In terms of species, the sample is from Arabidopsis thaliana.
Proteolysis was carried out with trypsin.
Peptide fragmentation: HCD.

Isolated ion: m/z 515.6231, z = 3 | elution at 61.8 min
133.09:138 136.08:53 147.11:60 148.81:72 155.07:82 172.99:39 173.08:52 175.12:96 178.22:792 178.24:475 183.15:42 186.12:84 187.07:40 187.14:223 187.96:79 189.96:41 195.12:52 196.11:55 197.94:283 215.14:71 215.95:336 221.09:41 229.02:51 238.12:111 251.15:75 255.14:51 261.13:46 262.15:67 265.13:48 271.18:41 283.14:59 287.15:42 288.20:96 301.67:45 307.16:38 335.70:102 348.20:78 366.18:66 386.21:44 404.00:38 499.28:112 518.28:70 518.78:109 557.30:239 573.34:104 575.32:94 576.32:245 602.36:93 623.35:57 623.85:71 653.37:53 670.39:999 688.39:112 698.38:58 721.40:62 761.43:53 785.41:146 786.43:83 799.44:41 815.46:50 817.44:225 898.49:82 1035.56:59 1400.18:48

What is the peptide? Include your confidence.
NGKPLHLDPGLDRL
Conf.: high

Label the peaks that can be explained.
y2 at 288.20, y5 at 573.34, y6 at 670.39, y6²⁺ at 335.70, y7 at 785.41, y8 at 898.49, y9 at 1035.56, y9²⁺ at 518.28, y11²⁺ at 623.35, y2-NH3 at 271.18, y4-NH3 at 499.28, y6-NH3 at 653.37, b3-NH3 at 283.14, b13-H2O²⁺ at 698.38, int(PLH) at 348.20, int(HLD) at 366.18, int(PLHLD) at 576.32, y11²⁺ 13C at 623.85

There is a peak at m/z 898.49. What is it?
m/z 898.49 represents y8, namely the last 8 residues (LDPGLDRL), charge 1+.